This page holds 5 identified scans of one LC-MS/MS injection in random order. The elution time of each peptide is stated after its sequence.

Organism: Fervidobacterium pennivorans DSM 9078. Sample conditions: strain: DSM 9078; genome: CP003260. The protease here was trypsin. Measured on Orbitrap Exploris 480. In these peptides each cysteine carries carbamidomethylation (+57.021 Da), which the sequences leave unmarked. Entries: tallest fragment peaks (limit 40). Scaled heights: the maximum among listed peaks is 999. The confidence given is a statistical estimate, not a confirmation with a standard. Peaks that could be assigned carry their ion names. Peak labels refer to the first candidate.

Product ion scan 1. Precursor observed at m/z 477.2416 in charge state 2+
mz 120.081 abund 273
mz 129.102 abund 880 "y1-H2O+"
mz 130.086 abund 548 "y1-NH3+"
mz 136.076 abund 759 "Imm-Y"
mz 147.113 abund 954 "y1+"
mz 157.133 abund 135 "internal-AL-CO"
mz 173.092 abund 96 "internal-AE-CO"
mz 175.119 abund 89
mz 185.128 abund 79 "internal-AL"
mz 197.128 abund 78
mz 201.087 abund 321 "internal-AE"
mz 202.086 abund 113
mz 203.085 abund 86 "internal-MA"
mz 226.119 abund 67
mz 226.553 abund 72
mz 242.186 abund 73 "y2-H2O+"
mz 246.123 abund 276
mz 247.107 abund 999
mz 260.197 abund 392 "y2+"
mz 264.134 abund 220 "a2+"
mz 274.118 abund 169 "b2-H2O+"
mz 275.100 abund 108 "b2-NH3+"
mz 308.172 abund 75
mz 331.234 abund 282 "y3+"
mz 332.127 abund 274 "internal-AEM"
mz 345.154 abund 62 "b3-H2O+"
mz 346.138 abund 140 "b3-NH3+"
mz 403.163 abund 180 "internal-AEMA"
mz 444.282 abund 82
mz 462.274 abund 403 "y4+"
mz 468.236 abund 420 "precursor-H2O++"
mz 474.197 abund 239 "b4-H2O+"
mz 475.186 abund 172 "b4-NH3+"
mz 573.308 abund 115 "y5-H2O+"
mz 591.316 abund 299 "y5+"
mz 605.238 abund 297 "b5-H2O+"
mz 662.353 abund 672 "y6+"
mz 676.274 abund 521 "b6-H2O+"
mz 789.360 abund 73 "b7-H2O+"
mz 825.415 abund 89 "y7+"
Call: QYAEMALK
Probability: 0.99
tR = 35.8 min

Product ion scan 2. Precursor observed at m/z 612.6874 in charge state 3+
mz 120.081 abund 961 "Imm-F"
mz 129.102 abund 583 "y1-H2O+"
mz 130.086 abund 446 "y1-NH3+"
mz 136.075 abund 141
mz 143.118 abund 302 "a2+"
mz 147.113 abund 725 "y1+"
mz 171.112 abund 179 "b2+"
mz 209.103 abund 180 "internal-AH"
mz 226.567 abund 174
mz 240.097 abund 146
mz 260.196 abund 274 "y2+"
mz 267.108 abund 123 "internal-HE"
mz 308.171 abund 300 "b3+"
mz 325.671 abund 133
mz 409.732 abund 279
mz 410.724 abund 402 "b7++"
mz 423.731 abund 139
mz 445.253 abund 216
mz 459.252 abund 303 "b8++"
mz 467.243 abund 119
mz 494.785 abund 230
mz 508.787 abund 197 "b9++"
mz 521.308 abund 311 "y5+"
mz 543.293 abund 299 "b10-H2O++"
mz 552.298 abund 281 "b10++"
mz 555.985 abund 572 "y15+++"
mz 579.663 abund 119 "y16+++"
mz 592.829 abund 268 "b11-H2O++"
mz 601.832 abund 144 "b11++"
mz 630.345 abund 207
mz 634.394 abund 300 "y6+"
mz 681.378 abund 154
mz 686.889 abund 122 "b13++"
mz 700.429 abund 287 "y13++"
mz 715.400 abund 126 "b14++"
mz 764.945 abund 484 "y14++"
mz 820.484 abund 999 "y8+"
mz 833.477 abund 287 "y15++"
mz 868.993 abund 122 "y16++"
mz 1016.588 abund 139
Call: VAHELRNPVSVLGGFIK
Probability: 0.99
tR = 70.2 min

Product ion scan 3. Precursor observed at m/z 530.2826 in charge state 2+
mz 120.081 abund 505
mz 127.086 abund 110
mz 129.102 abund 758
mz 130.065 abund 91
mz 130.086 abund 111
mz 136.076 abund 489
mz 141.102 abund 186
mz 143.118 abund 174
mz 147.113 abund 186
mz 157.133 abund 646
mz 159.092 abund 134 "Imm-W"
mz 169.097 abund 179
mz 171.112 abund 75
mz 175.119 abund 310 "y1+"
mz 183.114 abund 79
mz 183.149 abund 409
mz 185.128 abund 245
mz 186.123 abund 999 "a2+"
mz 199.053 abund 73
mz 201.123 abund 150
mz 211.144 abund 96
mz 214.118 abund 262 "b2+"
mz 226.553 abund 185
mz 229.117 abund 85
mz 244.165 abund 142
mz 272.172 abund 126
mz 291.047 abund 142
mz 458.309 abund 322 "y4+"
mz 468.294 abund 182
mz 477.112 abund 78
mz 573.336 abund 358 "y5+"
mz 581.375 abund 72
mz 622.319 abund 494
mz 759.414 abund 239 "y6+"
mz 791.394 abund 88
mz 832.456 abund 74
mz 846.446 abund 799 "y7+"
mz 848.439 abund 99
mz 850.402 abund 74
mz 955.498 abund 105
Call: NVSWDGLLR
Probability: 0.99
tR = 67.3 min

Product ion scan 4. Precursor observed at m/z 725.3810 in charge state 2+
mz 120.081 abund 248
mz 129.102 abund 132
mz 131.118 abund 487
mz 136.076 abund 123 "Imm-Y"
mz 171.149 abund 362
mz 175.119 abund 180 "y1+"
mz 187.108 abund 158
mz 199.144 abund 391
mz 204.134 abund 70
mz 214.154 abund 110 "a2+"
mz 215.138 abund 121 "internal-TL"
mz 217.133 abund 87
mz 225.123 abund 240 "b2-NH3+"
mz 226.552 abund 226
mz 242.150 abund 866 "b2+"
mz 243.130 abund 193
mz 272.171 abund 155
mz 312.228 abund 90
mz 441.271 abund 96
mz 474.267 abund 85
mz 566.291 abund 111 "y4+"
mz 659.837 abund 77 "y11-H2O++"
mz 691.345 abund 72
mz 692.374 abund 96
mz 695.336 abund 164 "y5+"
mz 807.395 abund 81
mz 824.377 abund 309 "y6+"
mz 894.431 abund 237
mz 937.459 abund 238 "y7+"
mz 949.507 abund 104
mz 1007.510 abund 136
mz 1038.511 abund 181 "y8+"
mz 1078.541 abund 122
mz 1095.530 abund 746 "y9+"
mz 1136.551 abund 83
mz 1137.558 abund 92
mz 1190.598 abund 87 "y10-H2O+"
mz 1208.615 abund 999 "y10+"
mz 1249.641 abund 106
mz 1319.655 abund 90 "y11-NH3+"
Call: LQLGTLEEYVER
Probability: 0.99
Further peaks fit a co-eluting peptide: VVLEISDAFGNVGK, charge 2, m/z 724.39; its peaks: 199.144 = b2+; 204.134 = y2+; 312.228 = b3+; 441.271 = b4+; 474.267 = y5+; 692.374 = y7+; 807.395 = y8+; 894.431 = y9+; 1007.510 = y10+; 1136.551 = y11+; 1249.641 = y12+
tR = 80.1 min

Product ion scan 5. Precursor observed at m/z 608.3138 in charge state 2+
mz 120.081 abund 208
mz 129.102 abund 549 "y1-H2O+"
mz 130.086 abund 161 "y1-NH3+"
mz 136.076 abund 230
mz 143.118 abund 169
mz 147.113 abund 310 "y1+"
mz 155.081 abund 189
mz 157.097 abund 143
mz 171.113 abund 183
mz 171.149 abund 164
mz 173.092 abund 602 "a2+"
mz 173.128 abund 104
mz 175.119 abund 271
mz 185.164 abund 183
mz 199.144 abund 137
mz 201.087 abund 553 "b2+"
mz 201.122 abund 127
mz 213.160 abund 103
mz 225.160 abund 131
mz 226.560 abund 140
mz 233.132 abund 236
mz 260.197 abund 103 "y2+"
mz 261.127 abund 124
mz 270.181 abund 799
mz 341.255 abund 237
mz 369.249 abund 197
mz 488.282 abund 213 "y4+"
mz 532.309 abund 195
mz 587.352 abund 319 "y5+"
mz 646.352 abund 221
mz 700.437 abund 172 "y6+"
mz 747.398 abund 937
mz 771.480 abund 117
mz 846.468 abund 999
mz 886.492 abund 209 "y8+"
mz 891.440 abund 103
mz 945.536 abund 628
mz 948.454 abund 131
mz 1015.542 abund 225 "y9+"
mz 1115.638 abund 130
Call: AEEDALVNNIK
Probability: 0.99
Further peaks fit a co-eluting peptide: VGIVVTNGGGTIK, charge 2, m/z 607.86; its peaks: 157.097 = b2+; 270.181 = b3+; 369.249 = b4+; 532.309 = y6+; 646.352 = y7+; 747.398 = y8+; 846.468 = y9+; 945.536 = y10+; 1115.638 = y12+
tR = 44.4 min